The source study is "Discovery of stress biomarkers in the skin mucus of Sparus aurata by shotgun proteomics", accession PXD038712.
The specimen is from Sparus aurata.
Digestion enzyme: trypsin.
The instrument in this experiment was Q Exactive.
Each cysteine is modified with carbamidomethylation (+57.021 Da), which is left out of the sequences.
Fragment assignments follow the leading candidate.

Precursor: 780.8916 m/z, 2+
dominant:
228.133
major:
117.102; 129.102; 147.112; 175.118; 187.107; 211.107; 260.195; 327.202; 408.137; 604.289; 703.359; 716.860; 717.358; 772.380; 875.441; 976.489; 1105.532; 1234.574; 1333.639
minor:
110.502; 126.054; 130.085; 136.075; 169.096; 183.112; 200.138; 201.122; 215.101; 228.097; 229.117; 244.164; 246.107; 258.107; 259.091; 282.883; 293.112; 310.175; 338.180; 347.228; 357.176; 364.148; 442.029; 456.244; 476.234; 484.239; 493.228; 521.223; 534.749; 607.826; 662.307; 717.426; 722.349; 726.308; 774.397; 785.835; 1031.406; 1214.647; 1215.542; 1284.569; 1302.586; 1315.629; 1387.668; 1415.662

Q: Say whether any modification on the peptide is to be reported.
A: Nope.

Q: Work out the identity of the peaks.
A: 147.11: y1 +K, 476.23: y4 +EEA, 604.29: y5 +Q, 703.36: y6 +V, 774.40: y7 +A, 875.44: y8 +T, 976.49: y9 +T, 1105.53: y10 +E, 1234.57: y11 +E, 1333.64: y12 +V, 228.13: b2 +VQ, 327.20: b3 +V, 456.24: b4 +E, 129.10: y1-H2O, 130.09: y1-NH3, 201.12: y2-NH3, 1315.63: y12-H2O, 722.35: y13-H2O^2+, 211.11: b2-NH3, 310.18: b3-NH3, 200.14: a2, 772.38: parent-NH3^2+, 229.12: VE internal, 258.11: QE internal, 259.09: EE internal, 357.18: QVE internal

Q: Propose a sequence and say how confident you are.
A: VQVEETTAVQEEAK, near certain, 99%